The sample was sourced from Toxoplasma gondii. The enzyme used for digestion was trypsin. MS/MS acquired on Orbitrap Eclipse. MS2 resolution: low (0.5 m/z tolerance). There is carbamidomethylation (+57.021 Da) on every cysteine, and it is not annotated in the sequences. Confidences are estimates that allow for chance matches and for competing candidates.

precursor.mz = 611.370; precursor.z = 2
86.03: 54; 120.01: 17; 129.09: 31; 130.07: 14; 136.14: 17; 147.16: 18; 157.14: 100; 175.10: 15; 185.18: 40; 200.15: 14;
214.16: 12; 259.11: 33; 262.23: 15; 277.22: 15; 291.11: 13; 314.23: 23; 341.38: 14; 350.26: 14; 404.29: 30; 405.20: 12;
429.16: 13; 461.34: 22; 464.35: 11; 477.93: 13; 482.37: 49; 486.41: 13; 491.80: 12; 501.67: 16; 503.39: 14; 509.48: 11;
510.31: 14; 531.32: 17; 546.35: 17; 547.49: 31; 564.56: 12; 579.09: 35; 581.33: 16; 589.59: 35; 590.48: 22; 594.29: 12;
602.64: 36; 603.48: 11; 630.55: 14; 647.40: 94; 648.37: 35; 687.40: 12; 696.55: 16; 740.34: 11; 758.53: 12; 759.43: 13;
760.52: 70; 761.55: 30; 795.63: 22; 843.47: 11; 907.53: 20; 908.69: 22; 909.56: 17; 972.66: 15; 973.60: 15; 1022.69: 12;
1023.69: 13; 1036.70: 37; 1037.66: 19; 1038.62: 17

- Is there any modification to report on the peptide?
  No, none to report.

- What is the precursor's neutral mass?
  Evaluating 2 × (m/z − 1.00728) gives 1220.725 Da.

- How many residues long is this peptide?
  The peptide has 11 residues.

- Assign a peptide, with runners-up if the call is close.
  AKNLVVDPLPR (0.99)

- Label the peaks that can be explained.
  [(175.10, "y1"), (482.37, "y4"), (696.55, "y6"), (795.63, "y7"), (908.69, "y8"), (1022.69, "y9"), (200.15, "b2"), (314.23, "b3"), (740.34, "b7"), (157.14, "y1-H2O"), (464.35, "y4-H2O"), (509.48, "b5-NH3"), (602.64, "prec-H2O^2"), (86.03, "L/I immonium")]